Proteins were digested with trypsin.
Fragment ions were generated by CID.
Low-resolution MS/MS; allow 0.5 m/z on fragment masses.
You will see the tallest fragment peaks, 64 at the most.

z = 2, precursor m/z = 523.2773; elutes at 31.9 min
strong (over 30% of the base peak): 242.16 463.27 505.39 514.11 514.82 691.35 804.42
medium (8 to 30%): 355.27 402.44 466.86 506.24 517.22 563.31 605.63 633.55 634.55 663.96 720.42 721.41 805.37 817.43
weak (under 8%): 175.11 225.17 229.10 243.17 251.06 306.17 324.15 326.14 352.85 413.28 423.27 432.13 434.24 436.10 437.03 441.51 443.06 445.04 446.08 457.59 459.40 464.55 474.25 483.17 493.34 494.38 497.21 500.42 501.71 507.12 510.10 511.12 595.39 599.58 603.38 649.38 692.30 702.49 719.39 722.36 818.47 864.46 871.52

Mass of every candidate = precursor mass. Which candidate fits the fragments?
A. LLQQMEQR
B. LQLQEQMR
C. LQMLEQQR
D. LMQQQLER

B fits best.

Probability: 0.99
Peak assignments: 175.11 is y1+, 306.17 is y2+, 434.24 is y3+, 563.31 is y4+, 691.35 is y5+, 804.42 is y6+, 466.86 is y7++, 242.16 is b2+, 355.27 is b3+, 871.52 is b7+, 225.17 is b2-NH3+, 595.39 is b5-NH3+, 514.11 is p-H2O++, 692.30 is y5+ isotope, 805.37 is y6+ isotope